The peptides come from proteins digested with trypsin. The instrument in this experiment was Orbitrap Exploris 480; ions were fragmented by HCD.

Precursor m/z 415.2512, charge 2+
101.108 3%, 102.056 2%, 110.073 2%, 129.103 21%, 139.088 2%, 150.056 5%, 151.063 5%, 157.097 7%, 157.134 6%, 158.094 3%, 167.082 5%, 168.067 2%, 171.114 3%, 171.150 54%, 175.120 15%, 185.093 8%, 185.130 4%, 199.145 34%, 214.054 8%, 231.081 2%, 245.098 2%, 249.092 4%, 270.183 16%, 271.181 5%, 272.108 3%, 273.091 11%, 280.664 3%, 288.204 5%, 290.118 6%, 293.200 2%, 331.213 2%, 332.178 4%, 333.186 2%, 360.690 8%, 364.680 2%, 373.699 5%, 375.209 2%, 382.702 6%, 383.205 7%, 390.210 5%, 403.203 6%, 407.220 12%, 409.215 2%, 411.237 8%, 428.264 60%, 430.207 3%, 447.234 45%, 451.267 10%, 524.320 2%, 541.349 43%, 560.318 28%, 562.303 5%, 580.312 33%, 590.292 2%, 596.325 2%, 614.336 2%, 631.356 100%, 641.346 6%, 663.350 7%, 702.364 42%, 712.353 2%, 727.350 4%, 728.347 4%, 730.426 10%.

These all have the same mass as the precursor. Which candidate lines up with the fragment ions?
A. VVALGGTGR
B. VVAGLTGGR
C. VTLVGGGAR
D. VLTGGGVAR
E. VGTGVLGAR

Result: A, VVALGGTGR.

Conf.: very high
Ion assignments: y7 = 631.356, a2 = 171.150, y5 = 447.234, b2 = 199.145, y6 = 560.318, b3 = 270.183, y1 = 175.120, y8 = 730.426, internal AL-CO = 157.134, y4 = 390.210, internal AL = 185.130, internal VA = 171.114, y1-NH3 = 158.094, y5-NH3 = 430.207, y6²⁺ = 280.664, y3 = 333.186